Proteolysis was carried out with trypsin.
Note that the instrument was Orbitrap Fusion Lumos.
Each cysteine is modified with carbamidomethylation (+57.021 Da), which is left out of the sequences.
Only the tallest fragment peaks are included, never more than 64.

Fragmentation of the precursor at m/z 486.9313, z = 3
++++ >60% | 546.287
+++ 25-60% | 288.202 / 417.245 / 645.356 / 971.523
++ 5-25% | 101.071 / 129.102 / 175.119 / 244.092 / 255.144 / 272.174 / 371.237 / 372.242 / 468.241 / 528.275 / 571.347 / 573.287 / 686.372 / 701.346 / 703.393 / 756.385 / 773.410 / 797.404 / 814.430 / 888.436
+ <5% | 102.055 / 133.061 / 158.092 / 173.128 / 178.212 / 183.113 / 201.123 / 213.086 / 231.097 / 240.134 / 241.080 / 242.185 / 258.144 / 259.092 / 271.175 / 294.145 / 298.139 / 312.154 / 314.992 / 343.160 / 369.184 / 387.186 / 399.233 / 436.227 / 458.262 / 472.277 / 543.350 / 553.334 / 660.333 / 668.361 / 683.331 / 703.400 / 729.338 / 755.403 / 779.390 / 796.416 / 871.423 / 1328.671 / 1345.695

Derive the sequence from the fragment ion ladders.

The precursor, m/z 486.9313 with charge state 3+, has neutral mass 1457.772 Da.

The y ladder begins at 19.018 (water plus a proton) and is read from the C-terminus:
y1 175.119: +156.101 = R
y2 288.202: +113.083 = L/I
y3 417.245: +129.043 = E
y4 546.287: +129.042 = E
y5 645.356: +99.069 = V
y6 773.410: +128.054 = Q
y7 888.436: +115.026 = D
y ion 1345.695: +457.259 = a stretch of undetermined residues
MH+ - last y ion: 113.08 = L/I

b ladder as read from the N-terminus, with a proton (1.007) as the base:
b2 242.185: +241.178 = a gap (could be K + L/I, in either order)
b4 472.277: +230.092 = a gap (could be E + T, or M + V, in either order)
b5 571.347: +99.070 = V
b6 686.372: +115.025 = D
b7 814.430: +128.058 = Q

b 242.185 plus y 1345.695 differs from the neutral mass plus two protons by 128.09 = K

Result: LK<gap 230.092>VDQVEELR, incomplete where a mass is shown. Mass does not tell L from I, so L stands for either.

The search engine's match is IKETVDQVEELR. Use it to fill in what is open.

ET weighs 230.090, for the gap of 230.092.
The peptide's calculated mass is 1457.773 Da.

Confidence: 99%
Fragment matches: y4 (546.287); y5 (645.356); y2 (288.202); y3 (417.245); y1 (175.119); y6-NH3 (756.385); b6 (686.372); y4-H2O (528.275); b7 (814.430); y6 (773.410); b5 (571.347); int. DQ (244.092); y7 (888.436); immonium Q (101.071); b7-NH3 (797.404); int. TV-H2O (183.113); b2 (242.185); y11-NH3 (1328.671); y2-NH3 (271.175); y6-H2O (755.403); b7-H2O (796.416); y11 (1345.695); y1-NH3 (158.092); immonium E (102.055); b5-H2O (553.334); b4 (472.277); int. TV (201.123); int. ET-H2O (213.086); y7-NH3 (871.423); int. KE (258.144); b6-H2O (668.361); int. KETV (458.262); int. EE (259.092); int. TV-CO (173.128); int. EE-H2O (241.080); y3-H2O (399.233); int. KE-H2O (240.134); int. ET (231.097); int. VDQ (343.160); a5 (543.350)